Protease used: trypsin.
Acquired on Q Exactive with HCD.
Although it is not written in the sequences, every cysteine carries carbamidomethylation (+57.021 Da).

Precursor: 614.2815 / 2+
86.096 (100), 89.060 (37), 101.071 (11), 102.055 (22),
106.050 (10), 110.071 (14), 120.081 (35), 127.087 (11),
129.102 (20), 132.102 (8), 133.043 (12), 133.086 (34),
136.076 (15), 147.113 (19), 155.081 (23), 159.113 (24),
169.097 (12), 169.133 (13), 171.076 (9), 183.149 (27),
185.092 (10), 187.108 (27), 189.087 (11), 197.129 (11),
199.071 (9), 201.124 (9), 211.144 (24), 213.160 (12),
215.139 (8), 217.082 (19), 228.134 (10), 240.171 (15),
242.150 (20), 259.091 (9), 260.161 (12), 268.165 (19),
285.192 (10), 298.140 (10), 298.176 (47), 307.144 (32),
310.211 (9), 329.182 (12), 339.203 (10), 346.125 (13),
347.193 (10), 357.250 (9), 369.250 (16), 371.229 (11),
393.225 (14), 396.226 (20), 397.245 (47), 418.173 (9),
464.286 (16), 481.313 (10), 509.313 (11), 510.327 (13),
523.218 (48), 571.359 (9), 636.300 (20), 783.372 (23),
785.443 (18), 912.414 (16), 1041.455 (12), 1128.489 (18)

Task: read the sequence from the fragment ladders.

The precursor has m/z 614.2815 and charge 2+, which gives a neutral mass of 1226.548 Da.

Beginning at water plus a proton (19.018), read the y ions from the C-terminus:
y1 147.113: +128.095 = K
y2 307.144: +160.031 = C(+57.02)
y4 523.218: +216.074 = a gap, perhaps D + T, or E + S
y5 636.300: +113.082 = L/I
y6 783.372: +147.072 = F
y7 912.414: +129.042 = E
y8 1041.455: +129.041 = E
y9 1128.489: +87.034 = S
Last y -> MH+ (whole peptide): 99.07 = V

From these steps alone: VSEEFL[216.074 Da]CK. Read L as L or I.

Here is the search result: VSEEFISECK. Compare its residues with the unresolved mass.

The gap of 216.074 is SE, calculated 216.075.
The whole peptide comes to 1226.549 Da, against 1226.548 measured.

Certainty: confident
Peaks accounted for: 147.113 -> y1 +K; 307.144 -> y2 +C; 523.218 -> y4 +SE; 636.300 -> y5 +I; 783.372 -> y6 +F; 912.414 -> y7 +E; 1041.455 -> y8 +E; 1128.489 -> y9 +S; 187.108 -> b2 +VS; 129.102 -> y1-H2O; 418.173 -> y3-H2O; 169.097 -> b2-H2O; 298.140 -> b3-H2O; 159.113 -> a2; 346.125 -> int SEE; 86.096 -> Imm-L/I; 102.055 -> Imm-E; 120.081 -> Imm-F; 133.043 -> Imm-C(cam)